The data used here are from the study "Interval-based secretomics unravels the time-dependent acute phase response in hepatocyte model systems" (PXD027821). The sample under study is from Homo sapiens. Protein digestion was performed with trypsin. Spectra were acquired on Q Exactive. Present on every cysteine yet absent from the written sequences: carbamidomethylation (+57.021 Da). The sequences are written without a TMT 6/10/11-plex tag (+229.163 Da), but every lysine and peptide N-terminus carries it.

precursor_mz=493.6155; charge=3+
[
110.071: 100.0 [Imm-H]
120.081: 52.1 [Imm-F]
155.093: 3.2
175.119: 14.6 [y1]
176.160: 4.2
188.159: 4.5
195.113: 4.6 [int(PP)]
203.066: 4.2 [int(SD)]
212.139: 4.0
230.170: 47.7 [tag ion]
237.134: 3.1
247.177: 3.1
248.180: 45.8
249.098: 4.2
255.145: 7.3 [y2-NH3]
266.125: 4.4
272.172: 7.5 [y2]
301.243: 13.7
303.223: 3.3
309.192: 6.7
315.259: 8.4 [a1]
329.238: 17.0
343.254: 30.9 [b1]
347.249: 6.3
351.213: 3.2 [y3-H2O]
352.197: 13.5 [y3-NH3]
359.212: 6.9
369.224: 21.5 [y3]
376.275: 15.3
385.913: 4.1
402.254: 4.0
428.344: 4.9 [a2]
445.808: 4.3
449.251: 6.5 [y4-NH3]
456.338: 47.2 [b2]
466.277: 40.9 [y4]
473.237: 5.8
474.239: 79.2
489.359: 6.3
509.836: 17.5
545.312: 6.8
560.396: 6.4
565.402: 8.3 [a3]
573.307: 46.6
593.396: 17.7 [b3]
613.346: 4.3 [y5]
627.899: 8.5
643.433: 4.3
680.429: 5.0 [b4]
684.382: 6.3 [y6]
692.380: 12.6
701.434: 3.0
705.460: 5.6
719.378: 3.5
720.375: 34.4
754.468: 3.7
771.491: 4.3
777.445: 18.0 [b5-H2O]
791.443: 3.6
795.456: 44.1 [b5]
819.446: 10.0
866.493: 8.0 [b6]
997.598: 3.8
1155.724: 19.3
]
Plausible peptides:
  LLHSDAFPPPR: 99%
Mods: only the fixed ones
Mass error: +0.2 ppm
Explained intensity: 54%
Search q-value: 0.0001
Measured neutral mass: 1477.825 Da